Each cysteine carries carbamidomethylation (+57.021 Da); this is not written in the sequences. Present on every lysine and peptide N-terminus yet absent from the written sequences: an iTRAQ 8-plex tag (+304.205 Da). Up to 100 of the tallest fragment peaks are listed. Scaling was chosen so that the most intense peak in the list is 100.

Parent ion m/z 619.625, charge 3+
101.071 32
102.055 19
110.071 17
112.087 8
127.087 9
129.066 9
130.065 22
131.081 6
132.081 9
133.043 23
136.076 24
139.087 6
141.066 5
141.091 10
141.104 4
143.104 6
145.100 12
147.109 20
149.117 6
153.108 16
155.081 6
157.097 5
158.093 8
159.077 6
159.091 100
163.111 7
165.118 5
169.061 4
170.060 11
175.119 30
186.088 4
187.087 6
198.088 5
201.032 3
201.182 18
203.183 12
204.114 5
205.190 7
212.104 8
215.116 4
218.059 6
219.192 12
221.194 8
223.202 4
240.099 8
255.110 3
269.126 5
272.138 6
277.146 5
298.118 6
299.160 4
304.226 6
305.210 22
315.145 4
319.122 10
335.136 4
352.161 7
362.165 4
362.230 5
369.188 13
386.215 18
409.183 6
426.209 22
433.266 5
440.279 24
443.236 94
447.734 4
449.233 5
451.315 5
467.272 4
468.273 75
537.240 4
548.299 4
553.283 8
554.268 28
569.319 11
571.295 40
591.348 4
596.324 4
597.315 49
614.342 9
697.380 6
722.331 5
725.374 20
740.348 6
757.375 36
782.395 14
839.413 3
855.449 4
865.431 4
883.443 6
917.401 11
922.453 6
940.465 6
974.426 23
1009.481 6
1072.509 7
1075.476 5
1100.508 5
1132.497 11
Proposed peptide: YEQGTGCWQGPNR 99%
Chemical formula: C72[13C]7H117N24[15N]O25S
Intensity explained: 67%
Backbone bonds with an ion: 11 of 12
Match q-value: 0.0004
Order not shown by the fragments: P11-N12
Matched peaks: imm. Q 101.071, imm. E 102.055, imm. R-NH3 112.087, internal GP-CO 127.087, internal GT-CO 131.081, imm. C(cam) 133.043, imm. Y 136.076, internal GT-H2O 141.066, internal GP 155.081, y1-NH3 158.093, internal GT 159.077, imm. W 159.091, y1 175.119, internal QG 186.088, internal PN 212.104, internal GC 218.059, internal GPN 269.126, y2-NH3 272.138, internal WQ 315.145, y3-NH3 369.188, y3 386.215, y4-NH3 426.209, a1 440.279, y4 443.236, b1 468.273, y5-NH3 554.268, a2 569.319, y5 571.295, b2 597.315, a3 697.380, b3 725.374, y6-NH3 740.348, y6 757.375, b4 782.395, a5 855.449, b5-H2O 865.431, b5 883.443, y7 917.401, b6-H2O 922.453, b6 940.465, y8 974.426, a7 1072.509, y9 1075.476, b7 1100.508, y10 1132.497

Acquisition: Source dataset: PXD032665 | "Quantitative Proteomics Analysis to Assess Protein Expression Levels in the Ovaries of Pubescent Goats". The biological source of the sample is Capra hircus. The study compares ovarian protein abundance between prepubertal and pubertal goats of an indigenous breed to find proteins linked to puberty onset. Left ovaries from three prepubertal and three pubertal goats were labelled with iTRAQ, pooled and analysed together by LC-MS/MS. Conditions of this sample: strain: Anhui white goat; material: ovary; itraq mix: prepubertal and pubertal ovaries. Digested with trypsin. The instrument in this experiment was Q Exactive HF.